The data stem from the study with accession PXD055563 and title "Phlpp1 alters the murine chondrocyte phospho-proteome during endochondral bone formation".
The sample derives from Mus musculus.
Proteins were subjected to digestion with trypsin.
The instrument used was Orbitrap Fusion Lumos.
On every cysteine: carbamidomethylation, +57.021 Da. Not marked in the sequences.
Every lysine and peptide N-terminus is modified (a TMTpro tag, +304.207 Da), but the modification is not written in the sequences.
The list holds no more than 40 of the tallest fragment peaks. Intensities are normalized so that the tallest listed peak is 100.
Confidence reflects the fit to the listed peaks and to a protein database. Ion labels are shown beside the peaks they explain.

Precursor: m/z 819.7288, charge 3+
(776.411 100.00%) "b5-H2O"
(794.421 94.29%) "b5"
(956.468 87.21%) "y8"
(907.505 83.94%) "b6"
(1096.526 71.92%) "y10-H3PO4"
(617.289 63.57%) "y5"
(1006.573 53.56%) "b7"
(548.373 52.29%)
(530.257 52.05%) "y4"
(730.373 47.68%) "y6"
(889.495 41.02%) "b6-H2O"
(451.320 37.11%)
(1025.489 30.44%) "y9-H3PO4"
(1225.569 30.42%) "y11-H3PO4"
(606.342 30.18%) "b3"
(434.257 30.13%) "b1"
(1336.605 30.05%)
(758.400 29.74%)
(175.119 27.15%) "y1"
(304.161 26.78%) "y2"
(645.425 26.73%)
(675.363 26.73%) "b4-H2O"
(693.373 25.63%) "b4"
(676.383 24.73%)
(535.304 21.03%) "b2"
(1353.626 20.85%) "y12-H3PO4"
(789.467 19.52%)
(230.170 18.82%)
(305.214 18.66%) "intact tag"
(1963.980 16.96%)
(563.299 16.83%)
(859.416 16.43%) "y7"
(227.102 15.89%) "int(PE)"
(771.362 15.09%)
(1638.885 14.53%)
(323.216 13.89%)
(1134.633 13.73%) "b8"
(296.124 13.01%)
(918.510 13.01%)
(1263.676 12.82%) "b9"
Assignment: ETASTLVQEAS[Phospho]PELSPEER (prob. 0.99)
Elemental formula: C94[13C]7H167N24[15N]2O42P
Mass error: +0.1 ppm
Matched intensity: 75%
Cleavages seen: 16 of 18
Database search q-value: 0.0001
Observed mass: 2456.165 Da
Residues whose order the peaks leave open: A10-S11, P16-E17